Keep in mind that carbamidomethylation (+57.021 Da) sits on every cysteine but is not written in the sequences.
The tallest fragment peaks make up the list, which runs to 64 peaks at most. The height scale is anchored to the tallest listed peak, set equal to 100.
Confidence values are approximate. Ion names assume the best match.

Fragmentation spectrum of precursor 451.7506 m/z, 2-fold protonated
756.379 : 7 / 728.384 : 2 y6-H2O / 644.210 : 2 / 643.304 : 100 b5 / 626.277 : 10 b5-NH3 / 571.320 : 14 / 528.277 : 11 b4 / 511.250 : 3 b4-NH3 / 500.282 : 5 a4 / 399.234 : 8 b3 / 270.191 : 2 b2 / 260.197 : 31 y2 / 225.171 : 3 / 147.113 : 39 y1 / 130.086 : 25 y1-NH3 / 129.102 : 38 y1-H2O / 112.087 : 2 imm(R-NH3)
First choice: RLEEDLK
Certainty: 99%
Chemical formula: C38H67N11O14
Error: -0.3 ppm
Intensity explained: 92%
Bond coverage: 5 of 6
From protein: Phosphatidylinositol 3-kinase regulatory subunit alpha (PIK3R1, P27986)
Residues: 544-550
Precursor neutral mass: 901.487 Da

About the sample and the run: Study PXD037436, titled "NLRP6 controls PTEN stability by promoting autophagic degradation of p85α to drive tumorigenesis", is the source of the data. The material is from Homo sapiens. Anti-Flag immunoprecipitation of Flag-p85α from transfected cell lysates; 6% SDS-PAGE, in-gel reduction, alkylation and trypsin digestion; nanoLC (Ultimate 3000) Q Exactive, positive mode, DDA top20 HCD. Recorded for this sample: treatment: Flag-p85α plasmid transfection; extract: anti-Flag immunoprecipitation, SDS-PAGE in-gel digest. The proteins underwent trypsin digestion. Instrument: Q Exactive (fragmentation by HCD).